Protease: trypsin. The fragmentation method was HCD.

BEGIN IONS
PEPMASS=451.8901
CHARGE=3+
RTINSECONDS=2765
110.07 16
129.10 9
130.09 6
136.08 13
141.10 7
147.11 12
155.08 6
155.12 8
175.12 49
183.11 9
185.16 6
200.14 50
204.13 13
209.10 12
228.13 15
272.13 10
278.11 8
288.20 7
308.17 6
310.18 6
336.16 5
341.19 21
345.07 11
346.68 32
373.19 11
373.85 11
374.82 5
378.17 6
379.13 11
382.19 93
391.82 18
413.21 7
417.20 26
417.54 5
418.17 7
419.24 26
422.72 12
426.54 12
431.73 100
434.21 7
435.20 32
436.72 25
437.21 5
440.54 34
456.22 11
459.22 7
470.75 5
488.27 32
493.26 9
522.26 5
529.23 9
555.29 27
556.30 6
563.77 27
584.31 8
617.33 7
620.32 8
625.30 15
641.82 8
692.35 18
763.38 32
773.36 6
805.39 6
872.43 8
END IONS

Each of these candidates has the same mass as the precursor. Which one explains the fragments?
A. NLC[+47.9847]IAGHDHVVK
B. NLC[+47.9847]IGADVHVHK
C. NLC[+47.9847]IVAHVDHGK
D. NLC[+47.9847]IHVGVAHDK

C.

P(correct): 0.90
Peak labels:
147.11 → y1 +K
204.13 → y2 +G
341.19 → y3 +H
456.22 → y4 +D
555.29 → y5 +V
692.35 → y6 +H
346.68 → y6++
763.38 → y7 +A
382.19 → y7++
431.73 → y8++ +V
488.27 → y9++ +I
563.77 → y10++ +C[+47.9847]
228.13 → b2 +NL
379.13 → b3 +C[+47.9847]
129.10 → y1-H2O
130.09 → y1-NH3
373.19 → y7-H2O++
422.72 → y8-H2O++
200.14 → a2
209.10 → AH internal
308.17 → VAH internal
378.17 → LC[+47.9847]I internal
110.07 → immonium H